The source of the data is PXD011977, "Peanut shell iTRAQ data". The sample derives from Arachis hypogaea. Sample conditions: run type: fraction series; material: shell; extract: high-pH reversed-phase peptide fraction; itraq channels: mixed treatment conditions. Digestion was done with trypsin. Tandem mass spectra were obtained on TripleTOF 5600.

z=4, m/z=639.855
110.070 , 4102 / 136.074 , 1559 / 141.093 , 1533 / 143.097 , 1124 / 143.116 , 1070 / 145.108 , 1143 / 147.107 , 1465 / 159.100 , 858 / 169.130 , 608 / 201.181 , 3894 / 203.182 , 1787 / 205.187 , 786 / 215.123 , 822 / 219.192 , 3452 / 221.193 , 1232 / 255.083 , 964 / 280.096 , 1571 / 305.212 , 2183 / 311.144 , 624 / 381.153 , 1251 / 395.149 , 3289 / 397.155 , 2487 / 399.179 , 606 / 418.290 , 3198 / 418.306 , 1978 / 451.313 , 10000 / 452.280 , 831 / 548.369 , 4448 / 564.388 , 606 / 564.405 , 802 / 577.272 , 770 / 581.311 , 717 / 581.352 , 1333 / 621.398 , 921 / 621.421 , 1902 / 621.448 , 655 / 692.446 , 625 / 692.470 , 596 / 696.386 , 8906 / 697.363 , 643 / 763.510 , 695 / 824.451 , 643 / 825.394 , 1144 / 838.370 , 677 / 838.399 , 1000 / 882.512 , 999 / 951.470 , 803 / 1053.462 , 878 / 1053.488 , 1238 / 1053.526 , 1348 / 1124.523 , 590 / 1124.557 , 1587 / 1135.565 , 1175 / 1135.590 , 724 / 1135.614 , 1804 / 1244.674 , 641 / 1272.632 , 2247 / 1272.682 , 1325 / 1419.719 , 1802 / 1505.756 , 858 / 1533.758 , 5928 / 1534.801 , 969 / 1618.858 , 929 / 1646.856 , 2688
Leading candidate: [+304.2054]-LYDPIGGDHFNIFAAGLK[+304.2054]
Match probability: 90%
Mods: an iTRAQ 8-plex tag on the N-terminus and an iTRAQ 8-plex tag on K18; Monoisotopic mass: 2555.3998 Da; Bonds covered: 13 of 17; Observed mass: 2555.391 Da; Residues the ladder does not order: P4-D8
Ions assigned: 110.070 is H immonium, 136.074 is Y immonium, 305.212 is tag ion, 399.179 is internal-HFN, 418.290 is b1+, 451.313 is y1+, 564.405 is y2+, 577.272 is internal-PIGGDH, 581.352 is b2+, 621.421 is y3+, 692.470 is y4+, 696.386 is b3+, 763.510 is y5+, 1135.590 is b8+, 1272.632 is b9+, 1419.719 is b10+, 1505.756 is a11+, 1533.758 is b11+, 1618.858 is a12+, 1646.856 is b12+